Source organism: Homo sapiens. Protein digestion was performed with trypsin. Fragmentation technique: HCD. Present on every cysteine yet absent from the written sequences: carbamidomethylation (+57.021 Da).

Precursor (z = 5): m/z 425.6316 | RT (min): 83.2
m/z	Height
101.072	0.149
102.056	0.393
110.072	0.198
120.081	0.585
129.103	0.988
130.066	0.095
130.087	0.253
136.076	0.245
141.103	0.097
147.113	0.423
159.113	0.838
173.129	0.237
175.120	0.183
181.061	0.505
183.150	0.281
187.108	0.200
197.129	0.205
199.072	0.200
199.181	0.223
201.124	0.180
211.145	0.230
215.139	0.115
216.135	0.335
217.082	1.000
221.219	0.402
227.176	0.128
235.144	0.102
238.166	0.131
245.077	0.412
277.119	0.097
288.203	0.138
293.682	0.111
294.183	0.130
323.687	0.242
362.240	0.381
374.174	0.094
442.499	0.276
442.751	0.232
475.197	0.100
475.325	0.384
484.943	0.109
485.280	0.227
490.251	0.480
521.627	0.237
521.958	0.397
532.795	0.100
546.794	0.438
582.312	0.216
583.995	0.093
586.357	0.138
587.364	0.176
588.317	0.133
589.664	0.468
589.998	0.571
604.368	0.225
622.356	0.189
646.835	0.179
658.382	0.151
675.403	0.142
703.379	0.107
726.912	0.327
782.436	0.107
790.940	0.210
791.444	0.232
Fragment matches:
ion	m/z
y1	147.113
y3	362.240
y4	475.325
y4(2+)	238.166
y4(3+)	159.113
y5	604.368
y6	675.403
y11(2+)	658.382
y12(2+)	726.912
y12(3+)	484.943
y13(2+)	790.940
y15(3+)	589.664
b2	245.077
y1-H2O	129.103
y1-NH3	130.087
y5-H2O	586.357
y5-H2O(2+)	293.682
y13-NH3(2+)	782.436
a2	217.082
immonium Q	101.072
immonium E	102.056
immonium H	110.072
y15(3+) 13C	589.998
y13(2+) 13C	791.444
Peptide: DEISVQHIREELAELSKK, 99%
Molecular formula: C91H154N26O32; Theoretical neutral mass: 2123.1222 Da; Precursor mass error: -0.3 ppm; Matched intensity: 49%; From protein: Tetratricopeptide repeat protein 19, mitochondrial (TTC19, Q6DKK2); Taxon: Homo sapiens; Precursor neutral mass: 2123.122 Da; Residues the ladder does not order: D1-E2, S4-V5, I8-L12, S16-K17